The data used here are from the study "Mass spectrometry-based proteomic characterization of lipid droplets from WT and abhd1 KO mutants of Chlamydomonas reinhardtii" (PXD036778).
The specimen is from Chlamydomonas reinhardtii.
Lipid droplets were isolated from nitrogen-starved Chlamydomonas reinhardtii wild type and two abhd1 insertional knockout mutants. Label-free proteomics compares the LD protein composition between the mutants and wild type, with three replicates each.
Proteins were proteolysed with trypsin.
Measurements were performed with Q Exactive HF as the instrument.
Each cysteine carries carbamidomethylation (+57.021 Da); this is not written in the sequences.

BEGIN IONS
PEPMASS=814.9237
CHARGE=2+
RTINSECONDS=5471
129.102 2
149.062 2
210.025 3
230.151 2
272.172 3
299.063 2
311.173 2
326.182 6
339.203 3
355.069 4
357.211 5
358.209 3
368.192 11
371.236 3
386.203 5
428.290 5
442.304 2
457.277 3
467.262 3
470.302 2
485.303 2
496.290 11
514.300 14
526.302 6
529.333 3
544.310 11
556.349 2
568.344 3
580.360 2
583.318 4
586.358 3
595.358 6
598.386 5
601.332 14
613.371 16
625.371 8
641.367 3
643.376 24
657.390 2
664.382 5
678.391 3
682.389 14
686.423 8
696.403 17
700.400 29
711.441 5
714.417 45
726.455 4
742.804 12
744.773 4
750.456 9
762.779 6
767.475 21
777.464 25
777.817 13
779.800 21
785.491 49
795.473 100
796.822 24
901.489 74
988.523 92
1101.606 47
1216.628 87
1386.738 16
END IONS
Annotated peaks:
  272.172 y2
  371.236 y3
  641.367 y6
  901.489 y8
  988.523 y9
  1101.606 y10
  1216.628 y11
  1386.738 y13
First choice: GGQGLDISPYNGVVPR
Confidence: 0.99
Next best: none close
PTMs: none; Calculated mass: 1627.8318 Da; Share of listed intensity explained: 35%; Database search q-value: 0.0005; Precursor neutral mass: 1627.833 Da; Order not shown by the fragments: G1-Q3, G4-L5, P9-Y10, N11-V13, P15-R16